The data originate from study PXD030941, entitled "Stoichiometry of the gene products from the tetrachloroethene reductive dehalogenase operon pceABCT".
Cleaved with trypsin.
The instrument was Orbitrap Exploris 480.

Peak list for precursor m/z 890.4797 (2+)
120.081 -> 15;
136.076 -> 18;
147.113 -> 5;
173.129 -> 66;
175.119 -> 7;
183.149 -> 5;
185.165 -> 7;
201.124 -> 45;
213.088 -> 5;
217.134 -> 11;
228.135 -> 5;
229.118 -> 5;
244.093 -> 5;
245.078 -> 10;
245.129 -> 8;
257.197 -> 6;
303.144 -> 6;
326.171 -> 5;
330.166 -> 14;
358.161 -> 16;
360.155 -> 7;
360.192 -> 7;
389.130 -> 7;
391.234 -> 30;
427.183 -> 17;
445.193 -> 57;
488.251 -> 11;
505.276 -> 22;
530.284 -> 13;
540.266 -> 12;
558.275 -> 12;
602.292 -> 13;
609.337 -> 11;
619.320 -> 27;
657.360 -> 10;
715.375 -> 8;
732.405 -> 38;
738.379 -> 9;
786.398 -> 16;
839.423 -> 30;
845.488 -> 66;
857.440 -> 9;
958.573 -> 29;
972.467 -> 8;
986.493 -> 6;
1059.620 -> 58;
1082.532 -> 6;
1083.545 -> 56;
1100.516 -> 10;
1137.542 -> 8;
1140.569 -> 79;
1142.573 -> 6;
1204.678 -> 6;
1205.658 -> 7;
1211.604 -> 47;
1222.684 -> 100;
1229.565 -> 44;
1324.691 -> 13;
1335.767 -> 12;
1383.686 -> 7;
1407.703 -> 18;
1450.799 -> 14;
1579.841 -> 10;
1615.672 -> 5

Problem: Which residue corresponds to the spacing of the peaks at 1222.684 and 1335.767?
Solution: Delta = 113.083; match: leucine or isoleucine (L/I) (residue mass 113.084).

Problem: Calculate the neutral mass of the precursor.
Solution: From (m/z − 1.00728) × 2 we get 1778.945 Da.

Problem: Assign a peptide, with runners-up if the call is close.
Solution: SIEDIYTIILNNPFK (confidence 0.99)

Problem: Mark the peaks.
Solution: 120.081 imm F, 136.076 imm Y, 147.113 y1, 173.129 a2, 201.124 b2, 217.134 internal PF-CO, 228.135 internal LN, 229.118 internal DI, 245.078 internal ED, 245.129 internal PF, 330.166 b3, 358.161 internal IED, 391.234 y3, 427.183 b4-H2O, 445.193 b4, 488.251 y4-NH3, 505.276 y4, 530.284 a5, 540.266 b5-H2O, 558.275 b5, 602.292 y5-NH3, 619.320 y5, 715.375 y6-NH3, 732.405 y6, 845.488 y7, 958.573 y8, 1059.620 y9, 1204.678 y10-H2O, 1205.658 y10-NH3, 1222.684 y10, 1335.767 y11, 1450.799 y12, 1579.841 y13

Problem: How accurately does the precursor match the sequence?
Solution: By calculation the m/z is 890.4800, which means an error of -0.3 ppm.